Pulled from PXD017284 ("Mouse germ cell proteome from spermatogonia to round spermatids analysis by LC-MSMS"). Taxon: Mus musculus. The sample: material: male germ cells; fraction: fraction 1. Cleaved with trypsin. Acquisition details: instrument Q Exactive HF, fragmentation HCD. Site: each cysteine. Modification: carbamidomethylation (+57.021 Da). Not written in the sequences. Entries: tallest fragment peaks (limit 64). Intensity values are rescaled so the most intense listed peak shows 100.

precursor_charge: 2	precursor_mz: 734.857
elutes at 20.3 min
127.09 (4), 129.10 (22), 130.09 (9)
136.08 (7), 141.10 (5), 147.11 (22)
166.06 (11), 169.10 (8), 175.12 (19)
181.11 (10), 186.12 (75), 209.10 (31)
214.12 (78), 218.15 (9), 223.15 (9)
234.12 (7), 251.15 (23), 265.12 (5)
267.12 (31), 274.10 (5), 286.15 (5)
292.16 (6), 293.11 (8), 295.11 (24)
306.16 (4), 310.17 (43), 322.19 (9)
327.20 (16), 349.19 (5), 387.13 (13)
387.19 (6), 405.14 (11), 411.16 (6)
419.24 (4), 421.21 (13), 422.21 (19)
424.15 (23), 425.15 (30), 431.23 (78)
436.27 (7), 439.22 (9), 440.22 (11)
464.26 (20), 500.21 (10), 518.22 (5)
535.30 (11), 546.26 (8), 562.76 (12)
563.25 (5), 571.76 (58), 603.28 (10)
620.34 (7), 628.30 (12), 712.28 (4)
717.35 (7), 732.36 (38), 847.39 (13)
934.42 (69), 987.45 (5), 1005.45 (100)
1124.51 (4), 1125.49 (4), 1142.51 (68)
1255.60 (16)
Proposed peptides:
1. NVIHASDSVDGAQR (99%)
Elemental formula: C59H97N21O23 | Calculated mass: 1467.7066 Da | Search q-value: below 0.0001 | Protein: Nucleoside diphosphate kinase, mitochondrial (Nme4, Q9WV84) | Measured neutral mass: 1467.699 Da
Peak annotations: 175.12 is y1+, 181.11 is HA-CO internal, 186.12 is a2+, 209.10 is HA internal, 214.12 is b2+, 223.15 is IH-CO internal, 251.15 is IH internal, 274.10 is ASD internal, 286.15 is y2-NH3+, 310.17 is b3-NH3+, 322.19 is IHA internal, 327.20 is b3+, 411.16 is HASD internal, 431.23 is y4+, 464.26 is b4+, 535.30 is b5+, 546.26 is y5+, 562.76 is y11-H2O++, 563.25 is y11-NH3++, 571.76 is y11++, 628.30 is y12++, 732.36 is y7+, 847.39 is y8+, 934.42 is y9+, 987.45 is y10-H2O+, 1005.45 is y10+, 1124.51 is y11-H2O+, 1125.49 is y11-NH3+, 1142.51 is y11+, 1255.60 is y12+